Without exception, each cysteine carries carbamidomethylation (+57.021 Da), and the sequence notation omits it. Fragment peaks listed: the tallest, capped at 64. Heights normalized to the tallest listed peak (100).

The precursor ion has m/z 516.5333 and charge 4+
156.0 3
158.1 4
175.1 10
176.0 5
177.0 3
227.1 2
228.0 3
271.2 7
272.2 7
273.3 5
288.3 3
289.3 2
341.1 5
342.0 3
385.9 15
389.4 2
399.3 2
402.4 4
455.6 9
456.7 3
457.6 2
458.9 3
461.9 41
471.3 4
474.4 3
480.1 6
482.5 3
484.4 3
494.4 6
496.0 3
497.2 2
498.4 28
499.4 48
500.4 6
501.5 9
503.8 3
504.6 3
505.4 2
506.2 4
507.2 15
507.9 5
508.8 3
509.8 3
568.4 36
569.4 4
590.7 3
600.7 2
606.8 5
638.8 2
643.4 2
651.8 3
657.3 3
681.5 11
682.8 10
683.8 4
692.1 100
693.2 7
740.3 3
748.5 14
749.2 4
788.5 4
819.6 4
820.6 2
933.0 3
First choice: KVQVILPIDHVCHTEFK (very high, 99%)
Elemental formula: C94H151N25O25S
Monoisotopic mass: 2062.1034 Da
Bond coverage: 2 of 16
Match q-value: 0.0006
Observed mass: 2062.104 Da
Residues whose order the peaks leave open: K1-I5, P7-K17
Peak annotations:
156.0 3 unassigned
158.1 4 unassigned
175.1 10 unassigned
176.0 5 unassigned
177.0 3 unassigned
227.1 2 unassigned
228.0 3 unassigned
271.2 7 unassigned
272.2 7 unassigned
273.3 5 unassigned
288.3 3 unassigned
289.3 2 unassigned
341.1 5 unassigned
342.0 3 unassigned
385.9 15 y9-H2O+++ or y9-NH3+++
389.4 2 unassigned
399.3 2 unassigned
402.4 4 unassigned
455.6 9 y11-H2O+++ or b4
456.7 3 unassigned
457.6 2 unassigned
458.9 3 unassigned
461.9 41 y11+++
471.3 4 unassigned
474.4 3 unassigned
480.1 6 unassigned
482.5 3 unassigned
484.4 3 unassigned
494.4 6 unassigned
496.0 3 unassigned
497.2 2 unassigned
498.4 28 unassigned
499.4 48 y12+++
500.4 6 unassigned
501.5 9 unassigned
503.8 3 unassigned
504.6 3 unassigned
505.4 2 unassigned
506.2 4 unassigned
507.2 15 y4-NH3
507.9 5 unassigned
508.8 3 unassigned
509.8 3 unassigned
568.4 36 b5
569.4 4 b5 iso1
590.7 3 unassigned
600.7 2 unassigned
606.8 5 unassigned
638.8 2 unassigned
643.4 2 unassigned
651.8 3 unassigned
657.3 3 unassigned
681.5 11 b6
682.8 10 y11-H2O++
683.8 4 unassigned
692.1 100 y11++
693.2 7 unassigned
740.3 3 unassigned
748.5 14 y12++
749.2 4 unassigned
788.5 4 unassigned
819.6 4 unassigned
820.6 2 unassigned
933.0 3 unassigned

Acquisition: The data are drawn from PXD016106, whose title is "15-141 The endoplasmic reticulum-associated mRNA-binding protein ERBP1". Species: Trypanosoma brucei. Conditions of this sample: material: bloodstream-form cells, affinity-purified protein complexes; extract: tandem affinity purification eluate. The protease here was trypsin. Peptides were fragmented with CID and the spectra were recorded on LTQ Orbitrap. Fragment tolerance: 0.5 m/z.